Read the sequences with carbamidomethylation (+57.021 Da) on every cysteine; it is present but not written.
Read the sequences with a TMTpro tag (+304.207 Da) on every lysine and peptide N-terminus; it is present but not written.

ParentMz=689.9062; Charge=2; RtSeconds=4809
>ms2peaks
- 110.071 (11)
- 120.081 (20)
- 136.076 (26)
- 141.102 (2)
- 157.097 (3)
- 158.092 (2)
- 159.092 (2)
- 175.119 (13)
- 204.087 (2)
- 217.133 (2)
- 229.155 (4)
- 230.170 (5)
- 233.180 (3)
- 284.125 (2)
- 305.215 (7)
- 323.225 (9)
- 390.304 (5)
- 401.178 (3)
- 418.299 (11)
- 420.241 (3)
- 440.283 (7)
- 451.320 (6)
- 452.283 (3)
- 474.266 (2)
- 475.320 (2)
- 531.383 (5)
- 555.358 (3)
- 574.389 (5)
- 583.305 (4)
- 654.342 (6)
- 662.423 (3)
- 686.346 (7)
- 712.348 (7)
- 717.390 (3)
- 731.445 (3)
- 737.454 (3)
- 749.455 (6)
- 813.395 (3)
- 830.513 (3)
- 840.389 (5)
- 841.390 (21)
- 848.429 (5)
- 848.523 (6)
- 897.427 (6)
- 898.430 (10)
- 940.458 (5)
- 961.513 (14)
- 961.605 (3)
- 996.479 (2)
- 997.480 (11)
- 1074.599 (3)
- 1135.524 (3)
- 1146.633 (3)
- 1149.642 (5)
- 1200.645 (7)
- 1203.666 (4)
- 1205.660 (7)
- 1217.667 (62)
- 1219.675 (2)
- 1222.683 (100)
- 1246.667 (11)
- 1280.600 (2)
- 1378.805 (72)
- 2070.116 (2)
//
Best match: IIMSVLNER
ID confidence: probable, 90%
Modifications: only the fixed ones | Calculated monoisotopic mass: 1377.7975 Da | Intensity explained: 28% | Cleavages seen: 7 of 8
Labelled peaks: 175.119 (y(1) +R); 717.390 (y(6)); 848.429 (y(7) +M); 961.513 (y(8) +I); 418.299 (b(1) +I); 531.383 (b(2) +I); 662.423 (b(3) +M); 749.455 (b(4) +S); 848.523 (b(5) +V); 961.605 (b(6) +L); 158.092 (y(1)-NH3); 401.178 (y(3)-NH3); 731.445 (b(4)-H2O); 830.513 (b(5)-H2O); 390.304 (a(1)); 1378.805 (parent); 305.215 (intact tag)

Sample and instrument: Species: Rattus norvegicus. Experimental condition: material: hippocampus; time: young adult (8 weeks old at start); tmt mix: ethanol gavage and water gavage rats; fraction: 17. Enzyme used for proteolysis: trypsin. Source instrument: Q Exactive HF.